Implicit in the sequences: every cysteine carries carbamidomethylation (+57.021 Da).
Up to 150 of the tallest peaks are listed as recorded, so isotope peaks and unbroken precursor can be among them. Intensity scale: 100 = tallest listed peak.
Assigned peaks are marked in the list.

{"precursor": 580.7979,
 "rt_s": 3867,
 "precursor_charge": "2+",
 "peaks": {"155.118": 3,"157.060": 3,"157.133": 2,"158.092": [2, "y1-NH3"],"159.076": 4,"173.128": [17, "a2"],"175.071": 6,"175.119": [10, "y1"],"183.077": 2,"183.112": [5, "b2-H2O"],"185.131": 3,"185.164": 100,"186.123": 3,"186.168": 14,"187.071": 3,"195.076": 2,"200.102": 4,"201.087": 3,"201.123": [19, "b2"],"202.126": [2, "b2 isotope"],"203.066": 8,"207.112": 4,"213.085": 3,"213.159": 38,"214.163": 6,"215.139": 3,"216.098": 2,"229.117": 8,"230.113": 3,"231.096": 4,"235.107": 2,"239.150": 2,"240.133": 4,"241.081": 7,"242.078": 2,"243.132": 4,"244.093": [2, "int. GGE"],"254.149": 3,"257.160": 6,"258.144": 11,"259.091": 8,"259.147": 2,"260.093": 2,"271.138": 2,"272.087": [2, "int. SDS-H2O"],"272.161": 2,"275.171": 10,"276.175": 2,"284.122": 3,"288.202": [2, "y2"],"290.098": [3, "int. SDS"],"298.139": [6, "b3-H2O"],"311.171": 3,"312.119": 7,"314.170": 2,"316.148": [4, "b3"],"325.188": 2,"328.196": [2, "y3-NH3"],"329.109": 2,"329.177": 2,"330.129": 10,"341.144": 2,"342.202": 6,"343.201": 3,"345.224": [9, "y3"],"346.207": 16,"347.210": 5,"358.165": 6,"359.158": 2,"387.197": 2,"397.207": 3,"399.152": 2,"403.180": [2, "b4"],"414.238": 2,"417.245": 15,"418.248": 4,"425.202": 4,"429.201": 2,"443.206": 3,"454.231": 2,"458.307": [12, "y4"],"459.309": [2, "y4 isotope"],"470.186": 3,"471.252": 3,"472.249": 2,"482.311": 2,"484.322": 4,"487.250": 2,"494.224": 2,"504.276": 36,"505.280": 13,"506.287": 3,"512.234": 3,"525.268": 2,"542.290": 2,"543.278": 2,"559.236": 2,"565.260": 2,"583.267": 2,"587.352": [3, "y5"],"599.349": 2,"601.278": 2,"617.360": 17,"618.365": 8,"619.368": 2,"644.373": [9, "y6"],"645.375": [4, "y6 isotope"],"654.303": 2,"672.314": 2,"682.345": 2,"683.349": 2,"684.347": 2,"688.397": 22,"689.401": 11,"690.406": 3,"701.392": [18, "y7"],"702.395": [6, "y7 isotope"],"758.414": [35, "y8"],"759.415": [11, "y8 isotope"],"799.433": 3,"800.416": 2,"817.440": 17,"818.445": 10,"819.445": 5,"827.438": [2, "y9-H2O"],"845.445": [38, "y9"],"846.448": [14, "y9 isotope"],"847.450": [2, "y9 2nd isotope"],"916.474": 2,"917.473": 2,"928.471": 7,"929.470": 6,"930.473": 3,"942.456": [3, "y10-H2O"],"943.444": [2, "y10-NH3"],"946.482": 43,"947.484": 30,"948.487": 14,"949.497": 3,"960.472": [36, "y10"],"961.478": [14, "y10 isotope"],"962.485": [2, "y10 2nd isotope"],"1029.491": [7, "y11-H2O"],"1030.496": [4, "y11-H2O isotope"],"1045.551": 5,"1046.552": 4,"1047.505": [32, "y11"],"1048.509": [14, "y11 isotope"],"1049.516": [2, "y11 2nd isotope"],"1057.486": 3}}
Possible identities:
#1 LSDSGGGELGLR (99%)
Modified residues: none; Share of listed intensity explained: 33%; Backbone bonds with an ion: 11 of 11; Protein's organism: Ruegeria pomeroyi
Probable co-eluting peptide: LVEEALSAAQK, charge 2, m/z 579.82; its peaks: b2 213.159, y2 275.171, b3 342.202, y3 346.207, y4 417.245, y5 504.276, y6 617.360, y7 688.397, y8 817.440, y9 946.482, y10 1045.551

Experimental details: Species listed for the study: Alteromonas macleodii and Ruegeria pomeroyi DSS-3. Digestion was done with trypsin. Instrument for these spectra: Orbitrap Fusion.